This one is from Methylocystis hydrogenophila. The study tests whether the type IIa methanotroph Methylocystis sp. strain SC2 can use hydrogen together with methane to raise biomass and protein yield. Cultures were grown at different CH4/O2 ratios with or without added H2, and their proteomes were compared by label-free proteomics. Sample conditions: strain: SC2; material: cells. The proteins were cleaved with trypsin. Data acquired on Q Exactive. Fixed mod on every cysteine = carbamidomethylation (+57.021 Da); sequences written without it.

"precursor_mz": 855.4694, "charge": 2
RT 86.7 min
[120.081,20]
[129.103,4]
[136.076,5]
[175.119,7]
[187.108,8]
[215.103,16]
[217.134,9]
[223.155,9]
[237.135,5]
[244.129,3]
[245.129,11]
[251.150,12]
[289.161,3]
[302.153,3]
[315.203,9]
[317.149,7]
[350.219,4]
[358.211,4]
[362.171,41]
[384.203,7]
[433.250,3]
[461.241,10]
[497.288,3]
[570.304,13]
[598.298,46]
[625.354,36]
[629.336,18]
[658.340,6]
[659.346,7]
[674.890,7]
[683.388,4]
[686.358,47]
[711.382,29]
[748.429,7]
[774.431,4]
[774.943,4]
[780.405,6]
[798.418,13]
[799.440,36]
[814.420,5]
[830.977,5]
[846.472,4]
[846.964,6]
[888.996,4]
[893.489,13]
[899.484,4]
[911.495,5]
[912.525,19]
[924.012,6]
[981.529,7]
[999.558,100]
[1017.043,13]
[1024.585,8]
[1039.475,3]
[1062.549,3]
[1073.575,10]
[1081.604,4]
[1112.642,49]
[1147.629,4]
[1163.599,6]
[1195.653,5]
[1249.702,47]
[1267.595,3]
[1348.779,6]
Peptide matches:
#1 DVFVHISILGPSGVNR, 99%
Mods: none
Calculated mass: 1708.9261 Da
Intensity explained: 81%
Bonds covered: 11 of 15
Neutral mass: 1708.924 Da
Peak identities: 999.558 -> y10 | 1112.642 -> y11 | 1249.702 -> y12 | 686.358 -> y7 | 598.298 -> b5 | 362.171 -> b3 | 799.440 -> y8 | 625.354 -> y12^2+ | 711.382 -> b6 | 120.081 -> imm. F | 912.525 -> y9 | 629.336 -> y6 | 215.103 -> b2 | 570.304 -> a5 | 798.418 -> b7 | 893.489 -> b8-18 | 251.150 -> int HI | 461.241 -> b4 | 223.155 -> int HI-28 | 187.108 -> a2 | 1024.585 -> b9 | 175.119 -> y1 | 748.429 -> y14^2+ | 674.890 -> y13^2+ | 384.203 -> int FVH | 1348.779 -> y13 | 846.964 -> precursor-17^2+ | 780.405 -> b7-18 | 237.135 -> int VH | 911.495 -> b8 | 1081.604 -> b10 | 683.388 -> a6 | 350.219 -> int VHI | 846.472 -> precursor-18^2+ | 289.161 -> y2 | 497.288 -> int FVHI | 244.129 -> int SGV